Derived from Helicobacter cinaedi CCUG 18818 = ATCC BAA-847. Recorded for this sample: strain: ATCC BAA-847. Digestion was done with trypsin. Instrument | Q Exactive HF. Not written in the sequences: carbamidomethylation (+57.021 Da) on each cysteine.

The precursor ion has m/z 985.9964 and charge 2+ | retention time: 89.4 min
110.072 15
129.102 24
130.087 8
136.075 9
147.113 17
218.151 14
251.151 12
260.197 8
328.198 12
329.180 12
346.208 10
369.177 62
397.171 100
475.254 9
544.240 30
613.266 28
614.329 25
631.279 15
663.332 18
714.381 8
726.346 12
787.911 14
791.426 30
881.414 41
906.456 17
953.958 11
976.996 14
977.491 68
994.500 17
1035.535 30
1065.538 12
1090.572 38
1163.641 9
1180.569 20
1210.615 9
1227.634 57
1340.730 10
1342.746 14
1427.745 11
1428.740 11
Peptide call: EN[-17.0265]GIFSIHLADKSTEQAK
Certainty: 0.70
Alternatives: another sequence or form 0.30
Peak annotations: 110.072 = immonium H; 129.102 = y1-H2O; 130.087 = y1-NH3; 147.113 = y1; 218.151 = y2; 251.151 = IH internal; 328.198 = y3-H2O; 329.180 = y3-NH3; 346.208 = y3; 369.177 = a4; 397.171 = b4; 475.254 = y4; 544.240 = b5; 613.266 = b6-H2O; 614.329 = y11(2+); 631.279 = b6; 663.332 = y6; 714.381 = y13(2+); 726.346 = b7-H2O; 787.911 = y14(2+); 791.426 = y7; 881.414 = b8; 906.456 = y8; 976.996 = parent-H2O(2+); 977.491 = y9; 994.500 = b9; 1065.538 = b10; 1090.572 = y10; 1180.569 = b11; 1210.615 = y11-NH3; 1227.634 = y11; 1340.730 = y12; 1427.745 = y13; 1428.740 = y13 13C